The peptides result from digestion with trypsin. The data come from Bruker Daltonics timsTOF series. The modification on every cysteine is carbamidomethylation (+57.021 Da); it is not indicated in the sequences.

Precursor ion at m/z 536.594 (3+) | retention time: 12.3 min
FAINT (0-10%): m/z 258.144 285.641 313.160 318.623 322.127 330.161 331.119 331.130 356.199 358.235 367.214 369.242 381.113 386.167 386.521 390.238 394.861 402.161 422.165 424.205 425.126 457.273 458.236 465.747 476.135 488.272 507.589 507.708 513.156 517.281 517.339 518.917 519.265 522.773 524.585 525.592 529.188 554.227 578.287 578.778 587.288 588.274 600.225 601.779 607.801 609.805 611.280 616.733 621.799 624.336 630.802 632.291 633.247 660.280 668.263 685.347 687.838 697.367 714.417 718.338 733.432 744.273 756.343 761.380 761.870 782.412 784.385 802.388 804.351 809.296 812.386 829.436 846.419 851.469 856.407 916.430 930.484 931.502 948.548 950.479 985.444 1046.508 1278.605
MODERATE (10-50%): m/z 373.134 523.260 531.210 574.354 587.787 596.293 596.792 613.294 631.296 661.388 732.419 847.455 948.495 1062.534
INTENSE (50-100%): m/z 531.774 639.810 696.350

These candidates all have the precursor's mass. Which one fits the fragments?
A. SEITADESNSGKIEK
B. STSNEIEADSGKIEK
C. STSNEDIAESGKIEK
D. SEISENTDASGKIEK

Candidate D: SEISENTDASGKIEK.

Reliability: very high
Peak identities: 639.81 = y12++, 696.35 = y13++, 531.77 = y10++, 732.42 = y7, 631.30 = y12-NH3++, 523.26 = y10-NH3++, 661.39 = y6, 574.35 = y5, 948.50 = y9, 587.79 = y11-NH3++, 847.46 = y8, 1062.53 = y10, 596.29 = y11++, 630.80 = y12-H2O++, 517.34 = y4, 587.29 = y11-H2O++, 829.44 = y8-H2O, 687.84 = y13-NH3++, 258.14 = y2-H2O, 1278.61 = y12, 714.42 = y7-H2O, 660.28 = b6, 930.48 = y9-H2O, 330.16 = b3, 402.16 = NTDA internal, 465.75 = y9-H2O++, 522.77 = y10-H2O++